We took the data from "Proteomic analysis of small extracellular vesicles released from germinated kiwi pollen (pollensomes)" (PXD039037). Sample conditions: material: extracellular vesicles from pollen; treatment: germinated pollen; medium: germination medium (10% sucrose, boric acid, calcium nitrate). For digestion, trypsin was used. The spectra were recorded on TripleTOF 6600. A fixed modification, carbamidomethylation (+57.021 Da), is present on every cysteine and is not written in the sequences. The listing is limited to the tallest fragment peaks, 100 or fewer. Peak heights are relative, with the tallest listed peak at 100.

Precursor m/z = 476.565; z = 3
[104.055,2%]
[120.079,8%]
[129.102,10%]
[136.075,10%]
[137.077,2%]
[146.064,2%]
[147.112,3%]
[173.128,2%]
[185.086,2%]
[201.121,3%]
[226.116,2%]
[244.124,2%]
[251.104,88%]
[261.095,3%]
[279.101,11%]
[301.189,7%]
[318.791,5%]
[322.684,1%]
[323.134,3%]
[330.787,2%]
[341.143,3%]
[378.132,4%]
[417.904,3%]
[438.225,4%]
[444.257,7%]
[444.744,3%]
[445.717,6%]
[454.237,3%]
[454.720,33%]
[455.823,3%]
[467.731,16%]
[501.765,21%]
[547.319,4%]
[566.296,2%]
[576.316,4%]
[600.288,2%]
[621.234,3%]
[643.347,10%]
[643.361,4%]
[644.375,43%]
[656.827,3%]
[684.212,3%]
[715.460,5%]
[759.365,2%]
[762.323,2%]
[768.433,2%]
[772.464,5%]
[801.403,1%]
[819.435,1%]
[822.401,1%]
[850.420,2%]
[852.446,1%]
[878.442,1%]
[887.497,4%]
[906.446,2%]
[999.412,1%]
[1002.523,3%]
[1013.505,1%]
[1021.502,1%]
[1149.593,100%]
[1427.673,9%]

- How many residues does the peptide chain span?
  Residues: 12.

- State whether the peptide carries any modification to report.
  No, none to report.

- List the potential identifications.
  DYFDDKPFVGPK
Estimated probability: 0.99

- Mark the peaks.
  immonium F at 120.079; y1-H2O at 129.102; immonium Y at 136.075; immonium Y 13C at 137.077; y1 at 147.112; a2 at 251.104; b2 at 279.101; y3 at 301.189; y11+++ at 438.225; y8++ at 444.257; y9++ at 501.765; y5 at 547.319; y10-H2O++ at 566.296; y6 at 644.375; y11++ at 656.827; y7 at 772.464; y8 at 887.497; y9 at 1002.523; y10 at 1149.593; parent at 1427.673